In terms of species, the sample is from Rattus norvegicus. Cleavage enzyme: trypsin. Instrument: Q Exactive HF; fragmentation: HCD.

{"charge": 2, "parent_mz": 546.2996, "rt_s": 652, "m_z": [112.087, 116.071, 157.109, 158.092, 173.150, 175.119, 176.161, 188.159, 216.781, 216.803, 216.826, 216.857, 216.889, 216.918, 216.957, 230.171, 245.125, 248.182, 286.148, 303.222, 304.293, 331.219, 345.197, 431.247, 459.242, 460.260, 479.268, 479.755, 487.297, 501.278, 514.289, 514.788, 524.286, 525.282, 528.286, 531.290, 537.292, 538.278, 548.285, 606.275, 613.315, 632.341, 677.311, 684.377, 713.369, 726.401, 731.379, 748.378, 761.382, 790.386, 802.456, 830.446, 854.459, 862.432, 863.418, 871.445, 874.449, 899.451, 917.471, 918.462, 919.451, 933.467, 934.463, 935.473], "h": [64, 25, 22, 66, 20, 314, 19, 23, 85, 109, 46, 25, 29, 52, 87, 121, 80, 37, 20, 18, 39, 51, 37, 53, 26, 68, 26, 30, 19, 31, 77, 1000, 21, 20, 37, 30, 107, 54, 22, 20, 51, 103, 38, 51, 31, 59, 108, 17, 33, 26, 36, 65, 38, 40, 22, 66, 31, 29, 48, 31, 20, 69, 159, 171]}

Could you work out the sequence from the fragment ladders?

Given a precursor m/z of 546.2996 and a charge of 2+, the neutral mass equals 1090.585 Da.

y-ion ladder, read starting at the C-terminus, from H2O plus a proton (19.018):
y1 175.119: +156.101 = R
y ion 632.341: +457.222 = a gap of unknown composition
y ion 761.382: +129.041 = E
From the final y ion to the whole peptide (MH+): 330.21 = T with the terminal +229.16

b series read N-terminus first; origin at a proton (1.007):
b1 331.219: +330.212 = T with the terminal +229.16
b2 460.260: +129.041 = E
b ion 731.379: +271.119 = maybe D + R; order not shown
b ion 830.446: +99.067 = V
b ion 917.471: +87.025 = S
From: last b ion; to: whole peptide (MH+ - H2O); difference: 156.11 = R

What the steps support is [TMT6plex]-TE{271.119}VSR; they leave the rest open.

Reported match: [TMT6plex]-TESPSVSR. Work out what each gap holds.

271.119: SPS, 271.117 by calculation
The whole peptide comes to 1090.582 Da, against 1090.585 measured.

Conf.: fairly high
Marked peaks:
175.119 → y(1)
632.341 → y(6)
761.382 → y(7)
331.219 → b(1)
460.260 → b(2)
731.379 → b(5)
830.446 → b(6)
917.471 → b(7)
157.109 → y(1)-H2O
158.092 → y(1)-NH3
245.125 → y(2)-NH3
528.286 → y(5)-NH3
713.369 → b(5)-H2O
303.222 → a(1)
802.456 → a(6)
537.292 → precursor-H2O 2+
112.087 → imm(R-NH3)
230.171 → tag ion